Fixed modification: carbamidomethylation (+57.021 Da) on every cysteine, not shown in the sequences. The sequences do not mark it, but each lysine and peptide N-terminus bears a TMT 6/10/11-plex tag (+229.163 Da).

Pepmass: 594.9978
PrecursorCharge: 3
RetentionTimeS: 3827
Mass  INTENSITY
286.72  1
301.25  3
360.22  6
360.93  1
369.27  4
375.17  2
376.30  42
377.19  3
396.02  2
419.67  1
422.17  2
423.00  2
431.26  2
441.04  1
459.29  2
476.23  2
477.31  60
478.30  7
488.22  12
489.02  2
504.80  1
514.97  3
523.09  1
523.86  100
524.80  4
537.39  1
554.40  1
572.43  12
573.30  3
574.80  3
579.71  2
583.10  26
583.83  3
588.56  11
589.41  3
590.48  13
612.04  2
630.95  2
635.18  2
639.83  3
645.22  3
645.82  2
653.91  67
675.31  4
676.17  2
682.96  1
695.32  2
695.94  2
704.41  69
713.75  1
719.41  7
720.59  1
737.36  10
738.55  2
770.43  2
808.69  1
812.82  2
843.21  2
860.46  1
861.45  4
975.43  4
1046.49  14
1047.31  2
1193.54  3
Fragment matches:
* 369.27 = y4²⁺
* 376.30 = y1
* 377.19 = y1 13C
* 422.17 = b5-H2O²⁺
* 477.31 = y2
* 478.30 = y2 13C
* 488.22 = b6²⁺
* 523.86 = b7²⁺
* 572.43 = y3-H2O
* 573.30 = y3-H2O 13C
* 588.56 = b8-H2O²⁺
* 590.48 = y3
* 653.91 = b9²⁺
* 675.31 = b4
* 676.17 = b4 13C
* 695.32 = b10-H2O²⁺
* 704.41 = b10²⁺
* 719.41 = y4-H2O
* 720.59 = y4-H2O 13C
* 737.36 = y4
* 738.55 = y4 13C
* 861.45 = b5
* 975.43 = b6
* 1046.49 = b7
* 1047.31 = b7 13C
* 1193.54 = b8
Leading candidate: TQESWNAFLTK
Estimated confidence: confident
Formula: C76[13C]8H129N17[15N]2O23
Share of listed intensity explained: 82%
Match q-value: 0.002
Observed mass: 1781.972 Da

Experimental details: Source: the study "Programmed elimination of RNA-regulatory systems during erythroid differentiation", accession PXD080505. Species listed for the study: Homo sapiens and Mus musculus. Conditions of this sample: material: sorted blood reticulocytes; method: TMT multiplexed, SPS-MS3 with FAIMS; fraction: BPRP fraction 03. enzyme=trypsin. The spectra were recorded with CID fragmentation. Fragment masses are of low resolution, good to about 0.5 m/z.